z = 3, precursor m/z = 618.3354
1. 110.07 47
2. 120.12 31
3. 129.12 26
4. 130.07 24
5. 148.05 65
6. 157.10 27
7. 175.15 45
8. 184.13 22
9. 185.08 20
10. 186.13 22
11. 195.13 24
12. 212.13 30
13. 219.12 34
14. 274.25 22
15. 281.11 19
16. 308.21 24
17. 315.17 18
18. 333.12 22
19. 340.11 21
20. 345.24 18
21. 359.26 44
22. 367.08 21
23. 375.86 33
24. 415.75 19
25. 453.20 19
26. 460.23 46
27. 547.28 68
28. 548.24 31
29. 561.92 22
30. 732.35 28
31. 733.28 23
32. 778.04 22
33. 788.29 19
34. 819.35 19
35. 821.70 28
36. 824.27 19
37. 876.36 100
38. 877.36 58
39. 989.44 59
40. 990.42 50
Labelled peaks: y1 +R at 175.15, y4 +SVV at 460.23, y5 +S at 547.28, y7 +NA at 732.35, y8 +S at 819.35, y9 +G at 876.36, y10 +L at 989.44, y15++ at 778.04, y16++ +S at 821.70, b2 +NP at 212.13, y1-H2O at 157.10, b2-NH3 at 195.13, b3-H2O at 281.11, a2 at 184.13, y2 or y5++ at 274.25, imm. H at 110.07, y5 M+1 at 548.24, y9 M+1 at 877.36
Proposed sequence: NPSITTHLLGSNASSVVR, firm
Modified residues: none
Mass error: +2.2 ppm
Bonds covered: 9 of 17
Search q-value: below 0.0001
Measured neutral mass: 1851.984 Da

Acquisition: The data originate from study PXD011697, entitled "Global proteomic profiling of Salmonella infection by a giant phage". Species of origin: Salmonella phage SPN3US. Experimental condition: material: cells; medium: M9CA medium with glucose. The enzyme used for digestion was trypsin. Instrument = Orbitrap Fusion Lumos. Expect fragment mass errors of up to 0.5 m/z.